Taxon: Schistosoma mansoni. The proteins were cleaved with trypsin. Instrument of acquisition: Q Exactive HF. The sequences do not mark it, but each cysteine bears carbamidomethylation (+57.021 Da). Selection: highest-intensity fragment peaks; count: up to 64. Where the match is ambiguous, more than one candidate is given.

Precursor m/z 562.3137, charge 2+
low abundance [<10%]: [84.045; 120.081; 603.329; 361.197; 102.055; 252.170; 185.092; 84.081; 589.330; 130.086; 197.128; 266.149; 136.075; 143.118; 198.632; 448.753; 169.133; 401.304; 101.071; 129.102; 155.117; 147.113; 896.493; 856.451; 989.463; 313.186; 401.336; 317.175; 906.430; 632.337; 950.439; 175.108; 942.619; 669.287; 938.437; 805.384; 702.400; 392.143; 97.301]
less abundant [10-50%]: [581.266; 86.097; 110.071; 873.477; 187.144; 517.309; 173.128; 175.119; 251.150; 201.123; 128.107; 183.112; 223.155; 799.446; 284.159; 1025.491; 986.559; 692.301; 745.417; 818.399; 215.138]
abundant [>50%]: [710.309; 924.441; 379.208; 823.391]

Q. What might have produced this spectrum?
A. HLQLDGALTR (prob. 99%)

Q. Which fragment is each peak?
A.
  175.119 y1 +R
  517.309 y5
  632.337 y6 +D
  745.417 y7 +L
  873.477 y8 +Q
  986.559 y9 +L
  251.150 b2 +HL
  379.208 b3 +Q
  856.451 y8-NH3
  361.197 b3-H2O
  223.155 a2
  84.045 immonium Q-NH3
  86.097 immonium L/I
  101.071 immonium Q
  110.071 immonium H

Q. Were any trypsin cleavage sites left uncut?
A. No, none.

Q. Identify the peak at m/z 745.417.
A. It is y7 at m/z 745.417: the last 7 residues (LDGALTR), charge 1+.